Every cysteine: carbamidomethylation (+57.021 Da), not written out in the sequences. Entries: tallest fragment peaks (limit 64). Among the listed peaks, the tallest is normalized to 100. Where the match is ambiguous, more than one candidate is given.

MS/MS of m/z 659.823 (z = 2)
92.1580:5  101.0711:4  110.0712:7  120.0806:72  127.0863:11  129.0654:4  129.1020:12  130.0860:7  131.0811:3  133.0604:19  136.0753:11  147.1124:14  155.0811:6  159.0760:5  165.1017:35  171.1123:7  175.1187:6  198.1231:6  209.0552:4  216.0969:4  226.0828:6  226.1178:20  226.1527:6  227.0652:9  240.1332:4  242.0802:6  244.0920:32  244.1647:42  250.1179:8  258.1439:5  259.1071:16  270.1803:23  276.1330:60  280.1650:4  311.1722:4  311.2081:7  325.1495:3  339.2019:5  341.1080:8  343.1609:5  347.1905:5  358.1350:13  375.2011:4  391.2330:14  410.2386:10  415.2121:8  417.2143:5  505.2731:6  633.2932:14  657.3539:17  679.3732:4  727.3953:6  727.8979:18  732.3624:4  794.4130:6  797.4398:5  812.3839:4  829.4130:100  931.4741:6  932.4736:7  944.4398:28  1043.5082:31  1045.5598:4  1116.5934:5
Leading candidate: FQVDPVSENAGR
Estimated probability: 99%
Calculated mass: 1317.6313 Da | Intensity explained: 44% | Backbone bonds with an ion: 7 of 11 | Protein match: Solute carrier family 12 member 2 (Slc12a2, P55012) | Residues: 78-89 | Organism: Mus musculus | Observed mass: 1317.631 Da | Order not shown by the fragments: F1-Q2, S7-E8, N9-G11
Explained peaks: 101.0711: immonium Q, 120.0806: immonium F, 129.0654: AG internal, 175.1187: y1, 259.1071: b2-NH3, 276.1330: b2, 343.1609: QVD internal, 375.2011: b3, 415.2121: y8^2, 417.2143: y4, 633.2932: y6, 732.3624: y7, 812.3839: y8-NH3, 829.4130: y8, 944.4398: y9, 1043.5082: y10
Another precursor seems to contribute: DQNYPGAIAIHHPNVAEK [z=3] - 147.1124: y1, 244.0920: b2, 347.1905: y3, 358.1350: b3, 657.3539: y6, 794.4130: y7, 931.4741: y8

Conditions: The sample was taken from Mus musculus. The sample: genotype: wild type. Protein cleavage by trypsin. Fragment spectra were generated by HCD and measured on Q Exactive Plus.